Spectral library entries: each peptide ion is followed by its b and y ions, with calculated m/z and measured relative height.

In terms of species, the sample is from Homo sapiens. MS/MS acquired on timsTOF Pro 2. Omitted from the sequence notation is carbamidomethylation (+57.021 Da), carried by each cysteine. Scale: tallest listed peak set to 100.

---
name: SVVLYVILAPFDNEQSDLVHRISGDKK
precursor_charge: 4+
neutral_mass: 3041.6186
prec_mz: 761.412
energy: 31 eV
productMz: [286.1761, 399.2602, 562.3235, 576.8460, 661.3920, 741.9048, 774.4760, 887.5601, 920.9610, 958.5972, 994.4952, 1043.0216, 1078.5402, 1135.0822, 1191.6243, 1322.6901]
abundance: [66, 21, 36, 36, 79, 76, 69, 17, 62, 38, 40, 100, 22, 60, 18, 53]
assignment: ["b3", "b4", "b5", "y10^2", "b6", "y13^2", "b7", "b8", "y16^2", "b9", "y17^2", "y18^2", "y19^2", "y20^2", "y21^2", "y23^2"]

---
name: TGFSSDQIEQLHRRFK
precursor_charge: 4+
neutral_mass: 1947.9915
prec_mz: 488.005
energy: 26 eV
productMz: [372.2248, 450.2823, 480.2089, 492.7961, 557.3174, 613.8594, 677.8887, 723.2944, 778.9182, 822.4343]
abundance: [62, 69, 18, 54, 100, 66, 50, 37, 12, 50]
assignment: ["y5^2", "y3", "b5", "y7^2", "y8^2", "y9^2", "y10^2", "b7", "y12^2", "y13^2"]

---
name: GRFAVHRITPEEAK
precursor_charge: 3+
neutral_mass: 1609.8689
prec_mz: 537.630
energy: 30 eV
productMz: [218.1499, 347.1925, 412.7355, 469.2776, 476.2351, 519.8014, 531.3038, 573.2878, 590.3276, 625.8462, 632.8491, 668.3627, 674.3356, 697.3704, 699.3804, 732.8890, 787.4196, 824.4638]
abundance: [37, 22, 22, 27, 32, 33, 16, 27, 30, 23, 40, 22, 16, 100, 31, 47, 44, 12]
assignment: ["y2", "y3", "b7^2", "b8^2", "y4", "b9^2", "b5", "y5", "y10^2", "y11^2", "b11^2", "b6", "y6", "b12^2", "y12^2", "b13^2", "y7", "b7"]

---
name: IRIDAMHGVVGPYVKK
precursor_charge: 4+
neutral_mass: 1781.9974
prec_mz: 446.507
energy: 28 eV
productMz: [374.2762, 419.2236, 447.7343, 497.2686, 498.3035, 537.3395, 569.3406, 691.4138, 700.3810, 837.4399, 894.4614]
abundance: [62, 95, 74, 82, 34, 100, 55, 43, 61, 19, 34]
assignment: ["y3", "b7^2", "b8^2", "b9^2", "b4", "y4", "b5", "y6", "b6", "b7", "b8"]

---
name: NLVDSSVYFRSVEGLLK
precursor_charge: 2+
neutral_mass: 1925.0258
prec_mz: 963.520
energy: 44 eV
productMz: [228.1343, 260.1969, 327.2027, 430.3024, 442.2296, 1048.6150, 1181.5950, 1211.6783, 1397.7787, 1496.7380, 1599.8376]
abundance: [85, 36, 71, 100, 30, 53, 47, 34, 20, 20, 7]
assignment: ["b2", "y2", "b3", "y4", "b4", "y9", "b10", "y10", "y12", "b13", "y14"]

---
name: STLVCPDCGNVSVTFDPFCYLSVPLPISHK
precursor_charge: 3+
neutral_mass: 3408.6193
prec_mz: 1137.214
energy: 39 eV
productMz: [302.1711, 401.2395, 545.8346, 561.2701, 581.3406, 791.4774, 886.9556, 890.5458, 933.3805, 977.5778, 1104.0640, 1153.5981, 1203.5133, 1290.5453, 1425.1855, 1505.2008, 1560.8243]
abundance: [16, 44, 48, 54, 64, 60, 100, 64, 38, 8, 63, 54, 30, 15, 64, 52, 30]
assignment: ["b3", "b4", "y10^2", "b5", "y5", "y7", "y15^2", "y8", "b8", "y9", "y19^2", "y20^2", "b11", "b12", "y25^2", "y26^2", "y13"]

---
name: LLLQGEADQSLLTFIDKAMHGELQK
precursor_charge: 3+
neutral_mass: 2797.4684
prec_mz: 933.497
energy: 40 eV
productMz: [227.1754, 340.2595, 356.1928, 388.2554, 468.3181, 525.3395, 574.3195, 578.7926, 654.3821, 711.3784, 725.4192, 759.3927, 842.4189, 872.4767, 913.4560, 979.0356, 1037.5355, 1073.0541, 1113.0853, 1137.5753, 1156.5779, 1166.0861, 1168.6208, 1230.1154, 1286.6575, 1416.7303]
abundance: [37, 100, 27, 75, 89, 44, 73, 85, 25, 44, 63, 83, 57, 31, 18, 31, 53, 65, 63, 38, 54, 70, 47, 49, 70, 55]
assignment: ["b2", "b3", "y6^2", "y3", "b4", "b5", "y5", "y10^2", "b6", "y6", "b7", "y13^2", "y7", "y15^2", "y8", "b18^2", "y18^2", "y19^2", "b20^2", "y20^2", "y10", "y21^2", "b11", "y22^2", "y23^2", "y12"]

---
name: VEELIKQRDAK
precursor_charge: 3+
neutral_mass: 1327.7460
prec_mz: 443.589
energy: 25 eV
productMz: [218.1499, 229.1183, 358.1609, 486.3035, 489.2780, 550.8248, 556.3090, 584.3290, 615.3461, 617.3365, 745.4315, 858.5156, 971.5997]
abundance: [42, 32, 26, 31, 27, 88, 61, 31, 100, 44, 62, 20, 27]
assignment: ["y2", "b2", "b3", "y8^2", "y4", "y9^2", "b9^2", "b5", "y10^2", "y5", "y6", "y7", "y8"]

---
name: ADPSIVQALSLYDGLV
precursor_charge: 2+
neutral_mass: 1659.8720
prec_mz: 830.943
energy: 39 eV
productMz: [231.1703, 371.1561, 403.2187, 484.2402, 566.2820, 583.3086, 679.3661, 711.3672, 766.3981, 782.4043, 879.4822, 895.4883, 950.5193, 982.5204, 1078.5779, 1095.6045, 1258.6677, 1430.7162, 1543.8003]
abundance: [44, 54, 42, 75, 64, 37, 21, 81, 33, 59, 25, 100, 45, 29, 31, 37, 49, 37, 14]
assignment: ["y2", "b4", "y4", "b5", "y5", "b6", "y6", "b7", "y7", "b8", "y8", "b9", "y9", "b10", "y10", "b11", "b12", "b14", "b15"]

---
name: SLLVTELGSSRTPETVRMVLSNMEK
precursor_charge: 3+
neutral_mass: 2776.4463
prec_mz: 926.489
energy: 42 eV
productMz: [314.2074, 407.1959, 413.2758, 514.3235, 554.2861, 603.8203, 1085.5986, 1129.1146, 1183.0962, 1186.1361, 1232.6304, 1251.6564, 1316.1776]
abundance: [86, 100, 65, 30, 40, 7, 63, 24, 61, 44, 56, 59, 62]
assignment: ["b3", "y3", "b4", "b5", "y9^2", "y10^2", "b20^2", "b21^2", "y21^2", "b22^2", "y22^2", "b23^2", "b24^2"]

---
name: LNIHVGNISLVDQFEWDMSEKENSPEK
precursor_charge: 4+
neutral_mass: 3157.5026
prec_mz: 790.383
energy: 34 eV
productMz: [474.7667, 577.3456, 647.2850, 740.3246, 804.8459, 861.4941, 878.3802, 948.5261, 999.9229, 1049.4572, 1061.6102, 1105.9991, 1149.5151, 1160.6786, 1178.5358]
abundance: [93, 17, 53, 66, 65, 36, 36, 89, 74, 29, 40, 59, 87, 100, 85]
assignment: ["b9^2", "b5", "y11^2", "y12^2", "y13^2", "b8", "y14^2", "b9", "y16^2", "y17^2", "b10", "y18^2", "y19^2", "b11", "y10"]

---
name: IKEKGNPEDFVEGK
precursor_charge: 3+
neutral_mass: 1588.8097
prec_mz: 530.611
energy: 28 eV
productMz: [204.1343, 333.1768, 371.2289, 610.3013, 629.3273, 674.8226, 693.8486, 694.3406, 738.8701, 1034.4789]
abundance: [30, 33, 23, 37, 20, 100, 33, 26, 30, 5]
assignment: ["y2", "y3", "b3", "y11^2", "b11^2", "y12^2", "b12^2", "y6", "y13^2", "y9"]

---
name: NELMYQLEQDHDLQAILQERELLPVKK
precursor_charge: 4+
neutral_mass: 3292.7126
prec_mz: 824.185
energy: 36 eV
productMz: [244.0928, 357.1768, 471.3289, 488.2173, 584.4130, 651.2807, 768.9772, 779.3392, 833.0065, 889.5486, 892.4233, 947.0620, 1015.5915, 1021.4659, 1111.6833, 1137.1343, 1234.5974, 1258.1976, 1322.2268, 1403.7585, 1516.6373]
abundance: [63, 100, 17, 33, 9, 15, 25, 11, 13, 17, 12, 14, 17, 11, 2, 22, 6, 30, 15, 11, 8]
assignment: ["b2", "b3", "y4", "b4", "y5", "b5", "y13^2", "b6", "y14^2", "y15^2", "b7", "y16^2", "y17^2", "b8", "y9", "y19^2", "b20^2", "y21^2", "y22^2", "y23^2", "b12"]